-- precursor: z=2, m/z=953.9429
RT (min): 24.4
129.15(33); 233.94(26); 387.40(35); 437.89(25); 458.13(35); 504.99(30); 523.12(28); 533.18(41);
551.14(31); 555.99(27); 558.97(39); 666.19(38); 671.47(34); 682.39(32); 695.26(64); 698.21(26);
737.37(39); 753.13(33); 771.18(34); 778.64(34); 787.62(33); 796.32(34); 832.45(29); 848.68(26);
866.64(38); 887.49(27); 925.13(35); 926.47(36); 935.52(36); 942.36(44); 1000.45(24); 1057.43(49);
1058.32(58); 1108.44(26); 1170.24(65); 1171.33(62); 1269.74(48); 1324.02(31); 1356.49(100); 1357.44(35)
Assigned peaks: y13 = 1356.49 | y11 = 1170.24 | y10 = 1057.43 | y12 = 1269.74 | y9 = 942.36 | b5-H2O = 533.18 | b7 = 737.37 | y4 = 458.13 | y13 13C = 1357.44 | y7 = 771.18 | y1-H2O = 129.15 | b5 = 551.14 | b8-H2O = 832.45 | a5 = 523.12 | y2 = 233.94 | a11 = 1108.44
Possible peptides:
- GTQTYSVLDGNPSESHSK (prob. 0.99)
Mods: none
Explained intensity: 44%
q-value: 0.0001
Observed mass: 1905.871 Da
Residues the ladder does not order: G1-Y5, G10-N11, P12-E14, S15-H16, S17-K18

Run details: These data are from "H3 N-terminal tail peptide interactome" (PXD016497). organism=Xenopus laevis. Sample conditions: material: egg extract; extract: biotinylated H3.3 N-terminal tail peptide pull-down, streptavidin beads. Protease: trypsin. Mass spectrometer: Orbitrap Fusion. Fragmentation method: HCD. Low-resolution MS/MS; allow 0.5 m/z on fragment masses.